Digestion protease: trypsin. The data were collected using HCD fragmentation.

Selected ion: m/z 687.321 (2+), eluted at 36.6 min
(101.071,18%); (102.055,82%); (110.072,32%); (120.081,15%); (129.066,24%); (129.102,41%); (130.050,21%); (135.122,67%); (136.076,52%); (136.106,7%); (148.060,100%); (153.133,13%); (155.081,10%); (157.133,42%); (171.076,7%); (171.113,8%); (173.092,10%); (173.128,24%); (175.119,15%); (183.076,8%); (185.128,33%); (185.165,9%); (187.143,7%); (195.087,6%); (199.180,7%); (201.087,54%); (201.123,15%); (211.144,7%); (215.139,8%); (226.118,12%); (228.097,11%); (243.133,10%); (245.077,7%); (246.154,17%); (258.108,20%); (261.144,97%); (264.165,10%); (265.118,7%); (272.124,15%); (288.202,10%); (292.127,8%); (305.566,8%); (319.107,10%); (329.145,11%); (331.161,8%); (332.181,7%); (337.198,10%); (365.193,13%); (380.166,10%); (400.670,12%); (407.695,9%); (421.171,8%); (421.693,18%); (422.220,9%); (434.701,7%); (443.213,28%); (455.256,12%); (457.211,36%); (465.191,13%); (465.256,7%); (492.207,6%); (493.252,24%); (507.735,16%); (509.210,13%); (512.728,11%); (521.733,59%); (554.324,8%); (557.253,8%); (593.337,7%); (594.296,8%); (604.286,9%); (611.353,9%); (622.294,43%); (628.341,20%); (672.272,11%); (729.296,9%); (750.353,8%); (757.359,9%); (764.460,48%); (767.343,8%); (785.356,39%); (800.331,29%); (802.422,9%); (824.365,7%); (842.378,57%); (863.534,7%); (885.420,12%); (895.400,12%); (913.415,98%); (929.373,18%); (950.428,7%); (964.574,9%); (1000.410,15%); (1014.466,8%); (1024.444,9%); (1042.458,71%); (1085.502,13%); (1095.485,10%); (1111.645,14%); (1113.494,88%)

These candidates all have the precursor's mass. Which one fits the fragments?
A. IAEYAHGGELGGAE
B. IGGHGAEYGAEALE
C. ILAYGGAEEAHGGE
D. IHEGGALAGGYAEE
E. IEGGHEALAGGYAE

Candidate B.

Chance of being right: 0.99
Annotated peaks:
| m/z | ion |
|---|---|
| 148.060 | y1 |
| 913.415 | b10 |
| 261.144 | y2 |
| 1113.494 | b12 |
| 102.055 | immonium E |
| 1042.458 | b11 |
| 521.733 | b11^2 |
| 842.378 | b9 |
| 201.087 | int(AE) |
| 136.076 | immonium Y |
| 622.294 | b7 |
| 157.133 | int(AL-CO) |
| 785.356 | b8 |
| 457.211 | b10^2 |
| 185.128 | int(AL) |
| 110.072 | immonium H |
| 443.213 | y4-H2O |
| 493.252 | b6 |
| 129.066 | int(GA) |
| 130.050 | y1-H2O |
| 258.108 | int(GAE) |
| 421.693 | b9^2 |
| 101.071 | int(GA-CO) |
| 272.124 | int(AEA) |
| 1085.502 | a12 |
| 365.193 | b4 |
| 895.400 | b10-H2O |
| 885.420 | a10 |
| 512.728 | b11-H2O^2 |
| 329.145 | int(GAEA) |
| 173.092 | int(AE-CO) |
| 1095.485 | b12-H2O |
| 243.133 | y2-H2O |
| 337.198 | a4 |
| 1024.444 | b11-H2O |
| 757.359 | a8 |
| 604.286 | b7-H2O |
| 1014.466 | a11 |
| 767.343 | b8-H2O |
| 557.253 | b12^2 |
| 171.113 | b2 |
| 421.171 | int(GAEY) |
| 183.076 | int(AE-H2O) |
| 292.127 | int(YGA) |
| 594.296 | a7 |
| 332.181 | y3 |
| 824.365 | b9-H2O |
| 465.256 | a6 |
| 195.087 | int(GH) |